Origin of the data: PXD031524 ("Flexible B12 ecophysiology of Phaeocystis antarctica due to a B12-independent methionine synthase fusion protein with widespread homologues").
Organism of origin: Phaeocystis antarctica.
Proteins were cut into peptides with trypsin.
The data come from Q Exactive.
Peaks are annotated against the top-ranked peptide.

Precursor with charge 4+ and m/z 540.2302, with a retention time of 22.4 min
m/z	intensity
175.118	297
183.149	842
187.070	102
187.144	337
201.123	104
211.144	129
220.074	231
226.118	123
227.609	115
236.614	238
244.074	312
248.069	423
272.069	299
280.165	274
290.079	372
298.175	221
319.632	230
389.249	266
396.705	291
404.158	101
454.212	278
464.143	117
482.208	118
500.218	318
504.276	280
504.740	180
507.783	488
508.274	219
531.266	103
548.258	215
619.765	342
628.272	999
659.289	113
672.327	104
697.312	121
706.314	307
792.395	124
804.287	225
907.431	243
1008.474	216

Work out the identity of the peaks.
[(389.249, "y3"), (504.276, "y4"), (792.395, "y6"), (396.705, "y6^2"), (907.431, "y7"), (454.212, "y7^2"), (1008.474, "y8"), (504.740, "y8^2"), (548.258, "y9^2"), (628.272, "y10^2"), (706.314, "y12^2"), (290.079, "b2"), (500.218, "b4"), (804.287, "b7"), (619.765, "y10-NH3^2"), (697.312, "y12-H2O^2"), (272.069, "b2-H2O"), (482.208, "b4-H2O"), (183.149, "int PI-CO"), (201.123, "int IS"), (211.144, "int PI"), (220.074, "int SC(+57.02)-CO"), (248.069, "int SC(+57.02)"), (280.165, "int PIS-H2O"), (298.175, "int PIS"), (404.158, "int DC(+57.02)K"), (464.143, "int C(+57.02)STD")]

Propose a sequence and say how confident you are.
1. EC(+57.02)PISC(+57.02)GVC(+57.02)STDC(+57.02)KDNKK | 0.99

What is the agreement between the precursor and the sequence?
The m/z should be 540.2313 in theory, so the error is -1.9 ppm.

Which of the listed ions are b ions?
b2, b4 and b7.

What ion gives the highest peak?
m/z 628.272, ion y10^2, the last 10 residues (CSTDCKDNKK), charge 2+.